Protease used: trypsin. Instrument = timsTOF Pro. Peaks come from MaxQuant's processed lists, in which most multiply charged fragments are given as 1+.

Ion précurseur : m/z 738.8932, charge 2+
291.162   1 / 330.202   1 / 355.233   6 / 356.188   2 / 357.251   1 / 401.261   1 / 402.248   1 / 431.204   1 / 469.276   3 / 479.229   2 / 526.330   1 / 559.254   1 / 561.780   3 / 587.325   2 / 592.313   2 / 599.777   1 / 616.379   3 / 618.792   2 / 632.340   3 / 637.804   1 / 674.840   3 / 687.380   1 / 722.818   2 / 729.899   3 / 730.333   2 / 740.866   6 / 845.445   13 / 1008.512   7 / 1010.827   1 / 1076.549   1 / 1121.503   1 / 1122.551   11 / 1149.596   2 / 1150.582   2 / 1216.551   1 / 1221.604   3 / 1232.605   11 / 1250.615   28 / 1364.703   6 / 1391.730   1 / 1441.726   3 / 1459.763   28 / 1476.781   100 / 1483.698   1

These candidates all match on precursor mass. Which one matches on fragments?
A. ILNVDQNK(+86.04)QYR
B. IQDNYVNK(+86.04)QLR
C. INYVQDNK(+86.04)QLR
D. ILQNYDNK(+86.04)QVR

Candidate D. b and y ions that find a matching peak: 1 for A, 0 for B, 0 for C and 10 for D.

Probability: 0.90
Ion assignments: [(355.23, "b3"), (402.25, "y3"), (469.28, "b4"), (561.78, "y8^2"), (616.38, "y4"), (632.34, "b5"), (730.33, "b6-NH3"), (845.45, "y6"), (1008.51, "y7"), (1122.55, "y8"), (1232.61, "y9-H2O"), (1250.62, "y9"), (1476.78, "precursor")]